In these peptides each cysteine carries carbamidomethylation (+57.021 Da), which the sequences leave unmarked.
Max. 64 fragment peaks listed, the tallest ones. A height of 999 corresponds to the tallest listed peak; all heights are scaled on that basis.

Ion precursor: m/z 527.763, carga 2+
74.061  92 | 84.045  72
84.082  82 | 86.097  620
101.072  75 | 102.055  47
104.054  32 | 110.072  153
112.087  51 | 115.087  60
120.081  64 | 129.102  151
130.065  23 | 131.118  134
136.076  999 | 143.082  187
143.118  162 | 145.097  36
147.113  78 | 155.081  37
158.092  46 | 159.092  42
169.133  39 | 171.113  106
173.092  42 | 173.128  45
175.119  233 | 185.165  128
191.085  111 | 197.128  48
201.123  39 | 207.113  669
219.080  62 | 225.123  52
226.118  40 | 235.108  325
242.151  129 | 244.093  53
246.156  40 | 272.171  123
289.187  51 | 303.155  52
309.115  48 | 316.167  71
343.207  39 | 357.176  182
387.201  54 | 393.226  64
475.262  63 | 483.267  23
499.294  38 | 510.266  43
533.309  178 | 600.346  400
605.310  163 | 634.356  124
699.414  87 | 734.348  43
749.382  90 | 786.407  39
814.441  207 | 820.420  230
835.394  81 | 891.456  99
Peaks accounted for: 147.113: y1 +K; 289.187: y3 +AA; 533.309: y5 +PF; 634.356: y6 +T; 749.382: y7 +D; 820.420: y8 +A; 891.456: y9 +A; 235.108: b2 +YA; 129.102: y1-H2O; 201.123: y2-NH3; 207.113: a2; 316.167: int PFA; 387.201: int PFAA; 74.061: imm. T; 84.082: imm. K-NH3; 120.081: imm. F; 136.076: imm. Y
Proposed peptide: YAADTPFAAK - 0.99
Calculated mass: 1053.5131 Da | Share of listed intensity explained: 42% | Bonds covered: 7 of 9 | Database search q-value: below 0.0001 | Source protein: Integral membrane protein (FRAAL4962, Q0RFY6) | Organism: Frankia alni | Precursor neutral mass: 1053.511 Da | Order not shown by the fragments: P6-F7

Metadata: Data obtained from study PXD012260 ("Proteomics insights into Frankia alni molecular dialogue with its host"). Derived from Frankia alni ACN14a. The sample: strain: ACN14a. Peptides were generated by digestion with trypsin. The peptides were measured on Q Exactive.